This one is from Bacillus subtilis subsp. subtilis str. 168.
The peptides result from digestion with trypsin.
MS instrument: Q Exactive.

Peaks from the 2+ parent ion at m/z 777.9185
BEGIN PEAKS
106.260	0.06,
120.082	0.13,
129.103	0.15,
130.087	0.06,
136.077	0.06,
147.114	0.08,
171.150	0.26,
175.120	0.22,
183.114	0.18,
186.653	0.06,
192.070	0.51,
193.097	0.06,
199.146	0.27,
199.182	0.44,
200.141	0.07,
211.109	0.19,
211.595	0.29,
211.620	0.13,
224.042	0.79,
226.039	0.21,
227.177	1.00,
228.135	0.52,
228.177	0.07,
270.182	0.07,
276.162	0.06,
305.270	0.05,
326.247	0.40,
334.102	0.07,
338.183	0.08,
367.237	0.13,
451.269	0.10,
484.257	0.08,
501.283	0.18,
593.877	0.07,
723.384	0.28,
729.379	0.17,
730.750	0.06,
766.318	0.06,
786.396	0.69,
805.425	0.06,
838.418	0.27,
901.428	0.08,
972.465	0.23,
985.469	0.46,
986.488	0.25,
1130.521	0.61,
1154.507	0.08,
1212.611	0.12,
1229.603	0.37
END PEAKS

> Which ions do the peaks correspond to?
175.120 is y1, 501.283 is y4, 729.379 is y6, 786.396 is y7, 901.428 is y8, 972.465 is y9, 1229.603 is y12, 227.177 is b2, 326.247 is b3, 484.257 is y4-NH3, 199.182 is a2, 171.150 is internal VV-CO, 199.146 is internal VV

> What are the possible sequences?
  ILVVSAADGPMPQTR [almost certain, 99%]

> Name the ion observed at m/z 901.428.
The ion observed at m/z 901.428 is y8. It represents the last 8 residues (DGPMPQTR), charge 1+.

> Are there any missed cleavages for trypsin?
Zero missed sites.

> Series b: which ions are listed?
b2 and b3.